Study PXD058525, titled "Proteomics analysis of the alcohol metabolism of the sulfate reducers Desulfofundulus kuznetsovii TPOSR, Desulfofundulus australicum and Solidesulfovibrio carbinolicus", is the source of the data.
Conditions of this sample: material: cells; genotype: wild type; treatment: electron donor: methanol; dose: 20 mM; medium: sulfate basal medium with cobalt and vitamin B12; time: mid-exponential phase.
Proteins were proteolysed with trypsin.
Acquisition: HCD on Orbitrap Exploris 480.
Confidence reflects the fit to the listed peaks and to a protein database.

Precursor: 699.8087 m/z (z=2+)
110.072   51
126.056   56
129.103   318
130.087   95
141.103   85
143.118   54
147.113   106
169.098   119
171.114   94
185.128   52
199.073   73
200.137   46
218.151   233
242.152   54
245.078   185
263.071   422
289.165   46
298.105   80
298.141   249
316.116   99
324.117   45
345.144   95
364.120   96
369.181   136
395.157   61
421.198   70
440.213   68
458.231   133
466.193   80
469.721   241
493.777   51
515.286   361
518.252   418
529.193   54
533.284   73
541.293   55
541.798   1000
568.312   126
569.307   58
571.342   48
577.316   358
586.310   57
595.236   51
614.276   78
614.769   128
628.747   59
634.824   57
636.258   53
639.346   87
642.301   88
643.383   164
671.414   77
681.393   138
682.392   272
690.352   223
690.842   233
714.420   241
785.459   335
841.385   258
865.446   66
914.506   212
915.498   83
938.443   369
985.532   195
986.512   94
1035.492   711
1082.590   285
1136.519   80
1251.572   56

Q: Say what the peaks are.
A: {"289.165": "y2", "841.385": "y6", "421.198": "y6++", "938.443": "y7", "469.721": "y7++", "1035.492": "y8", "518.252": "y8++", "1251.572": "y10", "263.071": "b2", "364.120": "b3", "199.073": "b2-CH4SO"}

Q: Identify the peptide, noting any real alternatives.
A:
- M[Oxidation]DTPPPYYENR [99%]

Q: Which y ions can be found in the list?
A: y2, y6, y7, y8 and y10.

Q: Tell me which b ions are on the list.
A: b2 and b3.